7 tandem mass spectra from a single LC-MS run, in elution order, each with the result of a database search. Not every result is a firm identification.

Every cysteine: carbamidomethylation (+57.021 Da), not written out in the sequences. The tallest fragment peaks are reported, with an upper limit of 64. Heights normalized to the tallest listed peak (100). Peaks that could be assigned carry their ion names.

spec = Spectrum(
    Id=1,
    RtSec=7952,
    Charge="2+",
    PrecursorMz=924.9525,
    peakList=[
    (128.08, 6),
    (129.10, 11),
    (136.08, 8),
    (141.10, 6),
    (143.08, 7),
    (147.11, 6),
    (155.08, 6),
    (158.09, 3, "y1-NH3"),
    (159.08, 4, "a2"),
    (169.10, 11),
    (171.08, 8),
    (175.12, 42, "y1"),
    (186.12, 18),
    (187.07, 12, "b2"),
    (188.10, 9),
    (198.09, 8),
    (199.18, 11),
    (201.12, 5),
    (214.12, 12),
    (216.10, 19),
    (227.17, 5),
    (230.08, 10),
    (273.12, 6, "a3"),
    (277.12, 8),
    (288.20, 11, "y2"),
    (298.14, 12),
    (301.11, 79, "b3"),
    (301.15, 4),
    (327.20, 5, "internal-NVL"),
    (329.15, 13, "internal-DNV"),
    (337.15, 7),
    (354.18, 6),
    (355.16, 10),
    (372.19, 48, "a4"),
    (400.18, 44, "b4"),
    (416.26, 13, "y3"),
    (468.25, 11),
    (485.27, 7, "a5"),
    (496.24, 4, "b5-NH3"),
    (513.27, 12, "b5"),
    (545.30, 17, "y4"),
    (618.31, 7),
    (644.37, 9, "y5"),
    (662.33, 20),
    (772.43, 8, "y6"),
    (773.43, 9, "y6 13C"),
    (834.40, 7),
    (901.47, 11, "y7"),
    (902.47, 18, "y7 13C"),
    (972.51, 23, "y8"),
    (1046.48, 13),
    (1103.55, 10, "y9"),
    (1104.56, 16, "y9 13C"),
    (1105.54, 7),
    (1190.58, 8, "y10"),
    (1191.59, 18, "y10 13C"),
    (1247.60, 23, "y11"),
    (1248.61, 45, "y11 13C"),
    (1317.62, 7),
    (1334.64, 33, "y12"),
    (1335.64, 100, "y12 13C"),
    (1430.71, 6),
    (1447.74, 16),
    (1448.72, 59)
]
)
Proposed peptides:
1. ADNVLSGSMAEQVEQIR isolated at M+2 | 99%

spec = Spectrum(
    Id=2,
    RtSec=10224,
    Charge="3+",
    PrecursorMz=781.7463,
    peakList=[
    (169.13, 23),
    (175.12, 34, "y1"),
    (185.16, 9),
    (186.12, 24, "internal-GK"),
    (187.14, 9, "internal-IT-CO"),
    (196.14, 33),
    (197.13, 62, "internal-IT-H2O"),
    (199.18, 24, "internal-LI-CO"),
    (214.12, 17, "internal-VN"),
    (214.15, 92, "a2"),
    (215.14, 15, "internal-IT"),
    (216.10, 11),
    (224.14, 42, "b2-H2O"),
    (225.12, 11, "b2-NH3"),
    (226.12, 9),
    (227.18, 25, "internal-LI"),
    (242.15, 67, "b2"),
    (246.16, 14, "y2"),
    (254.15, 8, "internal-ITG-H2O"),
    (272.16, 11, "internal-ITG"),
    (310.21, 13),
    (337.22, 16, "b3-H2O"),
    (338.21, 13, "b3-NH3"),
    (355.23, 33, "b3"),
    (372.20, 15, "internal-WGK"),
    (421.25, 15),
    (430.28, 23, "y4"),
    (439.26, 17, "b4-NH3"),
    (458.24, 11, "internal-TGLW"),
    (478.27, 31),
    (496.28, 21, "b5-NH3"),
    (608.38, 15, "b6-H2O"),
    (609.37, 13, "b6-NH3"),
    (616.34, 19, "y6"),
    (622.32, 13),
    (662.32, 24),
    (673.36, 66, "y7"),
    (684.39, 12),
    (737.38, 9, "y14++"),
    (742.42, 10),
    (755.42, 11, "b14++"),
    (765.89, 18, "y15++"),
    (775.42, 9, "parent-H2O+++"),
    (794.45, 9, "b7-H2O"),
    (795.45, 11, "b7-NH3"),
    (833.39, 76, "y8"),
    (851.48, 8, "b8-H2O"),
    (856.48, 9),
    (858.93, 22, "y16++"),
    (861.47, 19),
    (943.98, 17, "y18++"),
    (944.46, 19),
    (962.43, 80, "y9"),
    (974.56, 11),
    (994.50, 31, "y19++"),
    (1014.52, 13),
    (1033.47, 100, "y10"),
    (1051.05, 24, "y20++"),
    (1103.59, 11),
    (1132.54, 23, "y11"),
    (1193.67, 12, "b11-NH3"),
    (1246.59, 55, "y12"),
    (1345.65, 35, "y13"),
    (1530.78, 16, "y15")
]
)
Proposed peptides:
1. QLITGLWGKVNVAECGGEALAR isolated at M+1 | 99%

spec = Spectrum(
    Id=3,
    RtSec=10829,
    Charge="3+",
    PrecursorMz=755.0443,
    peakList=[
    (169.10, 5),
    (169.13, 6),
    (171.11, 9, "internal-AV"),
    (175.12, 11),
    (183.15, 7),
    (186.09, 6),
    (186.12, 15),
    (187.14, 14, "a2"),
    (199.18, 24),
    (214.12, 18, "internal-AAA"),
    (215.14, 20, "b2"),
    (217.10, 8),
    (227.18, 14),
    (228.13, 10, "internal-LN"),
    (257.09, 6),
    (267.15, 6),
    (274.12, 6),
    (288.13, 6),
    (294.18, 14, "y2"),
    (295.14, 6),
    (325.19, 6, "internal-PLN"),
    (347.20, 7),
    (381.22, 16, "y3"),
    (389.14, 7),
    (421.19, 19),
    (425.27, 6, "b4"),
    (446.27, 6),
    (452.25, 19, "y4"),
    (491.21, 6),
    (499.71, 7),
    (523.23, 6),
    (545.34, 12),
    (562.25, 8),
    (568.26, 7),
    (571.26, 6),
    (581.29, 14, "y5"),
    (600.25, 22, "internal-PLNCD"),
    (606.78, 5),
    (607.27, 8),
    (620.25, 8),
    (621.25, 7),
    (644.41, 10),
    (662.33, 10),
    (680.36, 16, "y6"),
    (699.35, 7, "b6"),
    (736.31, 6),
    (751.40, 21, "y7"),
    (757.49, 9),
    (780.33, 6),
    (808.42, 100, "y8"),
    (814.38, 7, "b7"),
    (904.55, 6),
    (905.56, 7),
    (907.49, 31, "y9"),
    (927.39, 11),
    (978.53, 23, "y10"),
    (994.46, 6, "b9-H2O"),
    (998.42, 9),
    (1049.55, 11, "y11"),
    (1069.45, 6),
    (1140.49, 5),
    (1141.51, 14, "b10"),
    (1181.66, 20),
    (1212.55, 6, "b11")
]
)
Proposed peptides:
1. LTPLNCDPTEAAAVGAVEASFK isolated at M+2 | 99%

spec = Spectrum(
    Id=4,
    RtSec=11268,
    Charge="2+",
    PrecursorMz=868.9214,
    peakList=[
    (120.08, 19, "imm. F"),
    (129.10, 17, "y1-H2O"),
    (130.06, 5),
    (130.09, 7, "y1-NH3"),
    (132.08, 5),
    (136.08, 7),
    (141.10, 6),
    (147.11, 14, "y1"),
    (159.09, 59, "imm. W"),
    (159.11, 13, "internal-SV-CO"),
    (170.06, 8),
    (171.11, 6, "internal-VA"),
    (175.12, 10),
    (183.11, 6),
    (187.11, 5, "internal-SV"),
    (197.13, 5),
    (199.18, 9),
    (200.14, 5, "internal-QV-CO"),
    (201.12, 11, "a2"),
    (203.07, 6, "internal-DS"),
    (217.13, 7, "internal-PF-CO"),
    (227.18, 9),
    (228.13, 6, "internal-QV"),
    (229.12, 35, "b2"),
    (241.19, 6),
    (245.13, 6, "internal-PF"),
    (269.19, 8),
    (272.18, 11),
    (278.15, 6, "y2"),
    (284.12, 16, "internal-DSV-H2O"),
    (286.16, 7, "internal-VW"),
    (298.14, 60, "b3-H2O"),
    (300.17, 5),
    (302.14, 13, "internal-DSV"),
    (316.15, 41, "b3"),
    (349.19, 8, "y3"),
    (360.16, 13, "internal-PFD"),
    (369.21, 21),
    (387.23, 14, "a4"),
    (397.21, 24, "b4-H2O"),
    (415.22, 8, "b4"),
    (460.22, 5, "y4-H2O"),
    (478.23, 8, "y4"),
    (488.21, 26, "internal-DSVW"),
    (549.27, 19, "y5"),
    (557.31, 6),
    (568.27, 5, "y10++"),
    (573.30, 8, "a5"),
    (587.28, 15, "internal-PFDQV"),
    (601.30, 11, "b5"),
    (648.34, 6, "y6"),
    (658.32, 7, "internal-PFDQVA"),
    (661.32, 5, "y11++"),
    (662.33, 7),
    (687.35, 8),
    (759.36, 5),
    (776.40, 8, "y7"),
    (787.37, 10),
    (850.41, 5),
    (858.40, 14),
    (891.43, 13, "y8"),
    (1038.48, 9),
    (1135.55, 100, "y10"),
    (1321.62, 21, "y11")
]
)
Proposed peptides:
1. IDSVWPFDQVAEAMK isolated at M+1 | 99%

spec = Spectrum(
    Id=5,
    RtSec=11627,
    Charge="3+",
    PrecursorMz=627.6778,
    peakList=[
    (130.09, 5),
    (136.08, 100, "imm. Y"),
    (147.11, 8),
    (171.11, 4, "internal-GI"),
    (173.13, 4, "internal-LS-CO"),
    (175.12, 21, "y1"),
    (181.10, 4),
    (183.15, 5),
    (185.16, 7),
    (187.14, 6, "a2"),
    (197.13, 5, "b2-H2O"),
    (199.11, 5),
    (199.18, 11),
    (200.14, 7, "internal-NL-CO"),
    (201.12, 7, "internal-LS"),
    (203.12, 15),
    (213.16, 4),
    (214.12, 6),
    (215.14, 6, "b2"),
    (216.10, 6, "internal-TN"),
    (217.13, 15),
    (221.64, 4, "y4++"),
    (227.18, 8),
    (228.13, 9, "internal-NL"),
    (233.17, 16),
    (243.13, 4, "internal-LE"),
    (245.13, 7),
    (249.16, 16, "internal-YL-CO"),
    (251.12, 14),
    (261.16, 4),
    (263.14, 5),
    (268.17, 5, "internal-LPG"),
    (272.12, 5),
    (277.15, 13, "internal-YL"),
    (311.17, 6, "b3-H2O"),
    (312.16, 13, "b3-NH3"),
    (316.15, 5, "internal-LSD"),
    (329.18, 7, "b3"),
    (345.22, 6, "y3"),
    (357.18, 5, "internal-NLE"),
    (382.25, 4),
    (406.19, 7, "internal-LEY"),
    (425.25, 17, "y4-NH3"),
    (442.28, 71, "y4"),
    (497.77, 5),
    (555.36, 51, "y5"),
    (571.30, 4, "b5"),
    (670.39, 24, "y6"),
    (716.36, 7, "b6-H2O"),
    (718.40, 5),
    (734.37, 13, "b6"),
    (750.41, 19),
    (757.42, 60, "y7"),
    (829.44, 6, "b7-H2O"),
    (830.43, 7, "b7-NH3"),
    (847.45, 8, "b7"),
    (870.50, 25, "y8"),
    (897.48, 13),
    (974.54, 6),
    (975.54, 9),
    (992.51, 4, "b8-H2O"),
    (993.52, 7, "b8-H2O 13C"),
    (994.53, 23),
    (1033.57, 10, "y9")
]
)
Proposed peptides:
1. LTNLEYLYLSDLPGIR isolated at M+1 | 99%

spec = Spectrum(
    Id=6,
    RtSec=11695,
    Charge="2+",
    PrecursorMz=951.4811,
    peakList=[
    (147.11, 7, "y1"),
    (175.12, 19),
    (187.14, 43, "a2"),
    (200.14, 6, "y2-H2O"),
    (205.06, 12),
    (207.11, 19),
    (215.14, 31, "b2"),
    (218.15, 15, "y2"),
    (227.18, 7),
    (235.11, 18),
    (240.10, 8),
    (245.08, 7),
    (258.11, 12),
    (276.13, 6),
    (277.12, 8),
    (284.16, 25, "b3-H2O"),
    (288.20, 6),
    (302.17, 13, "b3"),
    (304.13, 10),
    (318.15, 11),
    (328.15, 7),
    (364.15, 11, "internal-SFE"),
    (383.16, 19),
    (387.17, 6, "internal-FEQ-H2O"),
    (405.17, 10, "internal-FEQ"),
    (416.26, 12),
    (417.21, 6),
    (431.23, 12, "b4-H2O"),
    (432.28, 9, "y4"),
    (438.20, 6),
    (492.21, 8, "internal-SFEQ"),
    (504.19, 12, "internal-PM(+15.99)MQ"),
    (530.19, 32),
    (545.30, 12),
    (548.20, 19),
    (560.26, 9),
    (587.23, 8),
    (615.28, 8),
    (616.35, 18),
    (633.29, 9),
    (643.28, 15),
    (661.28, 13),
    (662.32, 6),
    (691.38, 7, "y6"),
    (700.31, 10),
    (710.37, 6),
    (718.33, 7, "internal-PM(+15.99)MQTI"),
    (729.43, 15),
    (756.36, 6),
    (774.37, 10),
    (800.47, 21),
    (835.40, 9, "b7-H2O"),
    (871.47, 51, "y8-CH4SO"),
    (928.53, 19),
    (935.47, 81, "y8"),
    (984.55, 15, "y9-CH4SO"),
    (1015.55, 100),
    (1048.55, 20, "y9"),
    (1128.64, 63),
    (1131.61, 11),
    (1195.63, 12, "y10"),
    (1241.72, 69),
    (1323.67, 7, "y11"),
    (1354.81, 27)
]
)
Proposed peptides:
1. TLSFEQFLPM(+15.99)MQTIAK isolated at M+1 | 85%
2. TLSFEQFLPMM(+15.99)QTIAK isolated at M+1 | 10%
The site of the modification is ambiguous.

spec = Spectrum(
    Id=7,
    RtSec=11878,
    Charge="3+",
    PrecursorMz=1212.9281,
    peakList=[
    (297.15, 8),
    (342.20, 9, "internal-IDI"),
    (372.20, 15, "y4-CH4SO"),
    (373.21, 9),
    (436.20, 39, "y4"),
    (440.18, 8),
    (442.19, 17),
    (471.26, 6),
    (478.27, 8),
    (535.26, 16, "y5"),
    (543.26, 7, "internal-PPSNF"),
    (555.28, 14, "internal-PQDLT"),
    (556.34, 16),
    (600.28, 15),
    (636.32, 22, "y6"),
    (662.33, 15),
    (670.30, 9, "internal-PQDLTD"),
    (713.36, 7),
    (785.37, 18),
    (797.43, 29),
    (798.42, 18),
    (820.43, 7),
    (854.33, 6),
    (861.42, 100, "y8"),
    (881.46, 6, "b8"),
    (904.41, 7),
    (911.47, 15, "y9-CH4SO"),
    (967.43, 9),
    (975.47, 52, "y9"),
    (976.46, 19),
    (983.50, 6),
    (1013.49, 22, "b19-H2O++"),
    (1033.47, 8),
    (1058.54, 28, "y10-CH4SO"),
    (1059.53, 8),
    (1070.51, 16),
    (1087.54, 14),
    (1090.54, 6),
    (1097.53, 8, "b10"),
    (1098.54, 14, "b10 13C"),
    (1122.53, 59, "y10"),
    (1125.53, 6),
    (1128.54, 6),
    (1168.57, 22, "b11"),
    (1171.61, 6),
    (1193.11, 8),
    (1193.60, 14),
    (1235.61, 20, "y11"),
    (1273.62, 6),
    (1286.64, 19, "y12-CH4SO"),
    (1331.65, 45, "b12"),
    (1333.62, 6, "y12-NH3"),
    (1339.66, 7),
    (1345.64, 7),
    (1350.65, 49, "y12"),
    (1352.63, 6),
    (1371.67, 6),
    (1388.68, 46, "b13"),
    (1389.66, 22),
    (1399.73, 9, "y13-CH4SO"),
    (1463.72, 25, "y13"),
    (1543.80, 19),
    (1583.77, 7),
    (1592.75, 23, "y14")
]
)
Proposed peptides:
1. LN(+0.98)AKPQDLTDAYGPPSNFLEIDIFNPQTVGM(+15.99)GR isolated at M+1 | 75%
2. LNAKPQ(+0.98)DLTDAYGPPSNFLEIDIFNPQTVGM(+15.99)GR isolated at M+1 | 10%

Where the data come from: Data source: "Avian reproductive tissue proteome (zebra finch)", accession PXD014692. The sample derives from Taeniopygia guttata. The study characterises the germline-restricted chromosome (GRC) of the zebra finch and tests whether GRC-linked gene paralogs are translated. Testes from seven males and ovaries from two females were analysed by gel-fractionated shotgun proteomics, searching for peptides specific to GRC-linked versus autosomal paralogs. Protease: trypsin. Tandem mass spectra were obtained on Q Exactive by means of HCD fragmentation.